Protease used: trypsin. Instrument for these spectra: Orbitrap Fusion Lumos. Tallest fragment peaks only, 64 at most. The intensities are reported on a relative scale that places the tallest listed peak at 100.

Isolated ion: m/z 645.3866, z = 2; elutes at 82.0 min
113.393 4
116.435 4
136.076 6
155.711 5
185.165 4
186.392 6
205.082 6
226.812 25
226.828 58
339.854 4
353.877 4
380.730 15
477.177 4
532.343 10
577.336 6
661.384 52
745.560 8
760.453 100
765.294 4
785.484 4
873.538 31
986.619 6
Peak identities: y2 +GE at 205.082, b3 +[+304.2071]-AGV at 532.343, b4 +E at 661.384, b5 +V at 760.453, b6 +I at 873.538, b7 +L at 986.619
Candidate peptides:
1. [+304.2071]-AGVEVILVGE [99%]
Mods: a TMTpro tag on the N-terminus; Calculated monoisotopic mass: 1288.7563 Da; Error: +1.8 ppm; Backbone bonds with an ion: 6 of 9; Observed mass: 1288.759 Da; Order not fixed by the main ion series: A1-V3, G9-E10